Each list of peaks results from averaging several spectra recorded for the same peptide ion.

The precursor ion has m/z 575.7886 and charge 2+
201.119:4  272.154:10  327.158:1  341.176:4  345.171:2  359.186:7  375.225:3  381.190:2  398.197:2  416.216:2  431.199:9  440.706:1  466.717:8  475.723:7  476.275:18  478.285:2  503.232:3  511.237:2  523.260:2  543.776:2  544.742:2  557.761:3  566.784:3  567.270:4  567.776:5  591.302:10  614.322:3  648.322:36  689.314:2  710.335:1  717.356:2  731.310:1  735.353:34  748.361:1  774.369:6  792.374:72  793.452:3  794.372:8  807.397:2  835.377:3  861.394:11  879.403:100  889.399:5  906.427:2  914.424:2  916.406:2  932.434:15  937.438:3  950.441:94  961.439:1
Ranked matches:
1) SLASGSGDTTVR: near certain
Modified residues: none
Calculated monoisotopic mass: 1149.5626 Da
Explained intensity: 87%
Residues whose order the peaks leave open: S1-L2, T10-R12
Annotation: 201.119 [b2] | 272.154 [b3] | 341.176 [b4-H2O] | 359.186 [b4] | 375.225 [y3] | 398.197 [b5-H2O] | 431.199 [y9-H2O++] | 466.717 [y10-H2O++] | 475.723 [y10++] | 476.275 [y4] | 503.232 [b6] | 523.260 [y11-H2O++] | 567.270 [parent-NH3++] | 591.302 [y5] | 648.322 [y6] | 735.353 [y7] | 774.369 [y8-H2O] | 792.374 [y8] | 861.394 [y9-H2O] | 879.403 [y9] | 932.434 [y10-H2O] | 950.441 [y10]

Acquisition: The sample was obtained from Zea mays. Fragmentation = CID.